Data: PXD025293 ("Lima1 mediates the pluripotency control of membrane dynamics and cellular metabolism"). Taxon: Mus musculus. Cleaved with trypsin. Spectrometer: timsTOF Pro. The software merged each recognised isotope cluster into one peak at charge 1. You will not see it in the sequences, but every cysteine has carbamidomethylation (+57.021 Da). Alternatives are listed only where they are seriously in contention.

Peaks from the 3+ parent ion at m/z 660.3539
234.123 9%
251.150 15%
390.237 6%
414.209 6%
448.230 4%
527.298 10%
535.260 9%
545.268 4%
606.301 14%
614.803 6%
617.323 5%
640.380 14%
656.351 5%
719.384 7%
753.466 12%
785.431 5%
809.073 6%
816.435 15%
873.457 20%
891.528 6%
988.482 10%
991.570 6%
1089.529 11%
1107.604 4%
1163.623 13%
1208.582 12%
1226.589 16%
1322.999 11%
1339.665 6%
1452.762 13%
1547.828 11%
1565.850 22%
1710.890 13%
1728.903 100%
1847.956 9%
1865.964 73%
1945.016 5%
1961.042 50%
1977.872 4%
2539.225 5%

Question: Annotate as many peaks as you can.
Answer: 251.150 is b2, 390.237 is int. YLL, 414.209 is b3, 448.230 is y3, 527.298 is b4, 535.260 is y4, 545.268 is y10 2+, 606.301 is y5, 640.380 is b5, 719.384 is y6, 753.466 is b6, 816.435 is y7, 873.457 is y8, 988.482 is y9, 991.570 is b8, 1089.529 is y10, 1163.623 is b10, 1208.582 is y11-H2O, 1226.589 is y11, 1339.665 is y12, 1452.762 is y13, 1547.828 is y14-H2O, 1565.850 is y14, 1710.890 is y15-H2O, 1728.903 is y15, 1847.956 is y16-H2O, 1865.964 is y16

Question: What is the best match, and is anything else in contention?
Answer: LHYLLLHTDGPLASSWR
Reliability: very high

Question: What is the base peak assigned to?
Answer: m/z 1728.903 is identified as y15, representing the last 15 residues (YLLLHTDGPLASSWR), charge 1+.

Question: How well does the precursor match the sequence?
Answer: Using the theoretical m/z of 660.3548, one obtains an error of -1.3 ppm.